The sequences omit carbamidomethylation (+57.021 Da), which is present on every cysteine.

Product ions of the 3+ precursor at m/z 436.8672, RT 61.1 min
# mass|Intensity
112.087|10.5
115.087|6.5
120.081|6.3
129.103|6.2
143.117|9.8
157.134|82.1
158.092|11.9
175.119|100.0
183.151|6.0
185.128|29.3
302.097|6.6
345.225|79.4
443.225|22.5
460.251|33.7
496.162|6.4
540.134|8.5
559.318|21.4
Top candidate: M[+15.9949]TSPGSSANDAVR (0.90)
Molecular formula: C50H85N17O22S; Cleavages seen: 3 of 12; Order not fixed by the main ion series: M1-N9, A11-V12
Annotation:
112.087: imm. R-NH3
158.092: y1-NH3
175.119: y1
345.225: y3
443.225: y4-NH3
460.251: y4

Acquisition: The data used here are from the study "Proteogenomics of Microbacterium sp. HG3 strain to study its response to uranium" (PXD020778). Organism(s): Microbacterium sp. Recorded for this sample: strain: HG3. The protein sample was treated with trypsin for digestion. The instrument used was Q Exactive HF.